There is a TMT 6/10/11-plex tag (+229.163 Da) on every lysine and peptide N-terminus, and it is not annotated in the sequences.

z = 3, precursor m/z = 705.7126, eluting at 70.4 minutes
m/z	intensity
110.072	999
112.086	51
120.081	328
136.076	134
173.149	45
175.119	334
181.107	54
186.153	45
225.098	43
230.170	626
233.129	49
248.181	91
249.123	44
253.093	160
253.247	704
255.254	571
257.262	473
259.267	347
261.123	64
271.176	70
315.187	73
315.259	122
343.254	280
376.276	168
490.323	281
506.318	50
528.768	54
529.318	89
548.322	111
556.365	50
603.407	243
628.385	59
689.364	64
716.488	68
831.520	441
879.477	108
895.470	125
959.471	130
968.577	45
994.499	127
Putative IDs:
* LFLLDHHDSIM[Oxidation]PYLR: 65%
* LFILDHHDSLM[Oxidation]PYLR: 35%
Leucine and isoleucine cannot be told apart here.
Precursor neutral mass: 2114.116 Da
Marked peaks under the best match: y1 175.12; y4 548.32; y7 895.47; b1 343.25; b2 490.32; b3 603.41; b4 716.49; b5 831.52; b6 968.58; y2-NH3 271.18; a1 315.26; internal DH-CO 225.10; internal PY-CO 233.13; internal DH 253.09; internal PY 261.12; immonium H 110.07; immonium R-NH3 112.09; immonium F 120.08; immonium Y 136.08; intact tag 230.17

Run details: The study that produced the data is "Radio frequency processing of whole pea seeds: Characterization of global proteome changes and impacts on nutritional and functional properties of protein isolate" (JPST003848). Biological source: Lathyrus oleraceus subsp. oleraceus. Experimental condition: material: seed protein isolate. Proteins were cut into peptides with trypsin. MS used: Q Exactive.